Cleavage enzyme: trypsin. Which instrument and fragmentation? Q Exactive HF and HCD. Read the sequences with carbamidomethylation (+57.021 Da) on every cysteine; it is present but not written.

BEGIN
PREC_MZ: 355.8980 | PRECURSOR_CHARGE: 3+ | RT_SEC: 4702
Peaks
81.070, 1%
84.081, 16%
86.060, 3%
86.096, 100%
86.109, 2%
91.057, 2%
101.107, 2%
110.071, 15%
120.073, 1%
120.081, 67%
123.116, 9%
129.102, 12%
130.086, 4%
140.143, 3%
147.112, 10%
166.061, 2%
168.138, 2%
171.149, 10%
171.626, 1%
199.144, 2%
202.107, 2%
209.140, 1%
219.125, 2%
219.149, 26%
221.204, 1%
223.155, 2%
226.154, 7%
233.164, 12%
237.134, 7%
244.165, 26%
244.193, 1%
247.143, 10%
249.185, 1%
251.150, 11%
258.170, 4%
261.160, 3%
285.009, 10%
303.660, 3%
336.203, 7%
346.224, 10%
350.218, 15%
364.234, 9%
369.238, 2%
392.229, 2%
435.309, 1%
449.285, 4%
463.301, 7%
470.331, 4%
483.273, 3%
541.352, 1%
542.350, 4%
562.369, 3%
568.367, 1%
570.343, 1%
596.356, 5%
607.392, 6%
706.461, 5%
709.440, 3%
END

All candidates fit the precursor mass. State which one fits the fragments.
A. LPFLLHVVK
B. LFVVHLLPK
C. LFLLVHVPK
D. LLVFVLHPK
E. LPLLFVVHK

B, i.e. LFVVHLLPK.

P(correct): 99%
Fragment matches: 147.11: y1, 244.17: y2, 470.33: y4, 607.39: y5, 706.46: y6, 261.16: b2, 596.36: b5, 709.44: b6, 129.10: y1-H2O, 130.09: y1-NH3, 226.15: y2-H2O, 233.16: a2, 350.22: precursor-NH3³⁺, 171.15: VV-CO internal, 199.14: VV internal, 209.14: VH-CO internal, 219.15: FV-CO internal, 223.16: HL-CO internal, 237.13: VH internal, 247.14: FV internal, 251.15: HL internal, 336.20: VVH internal, 364.23: HLL internal, 449.29: VVHL internal, 463.30: VHLL internal, 483.27: FVVH internal, 84.08: K-NH3 immonium, 86.10: L/I immonium, 101.11: K immonium, 110.07: H immonium, 120.08: F immonium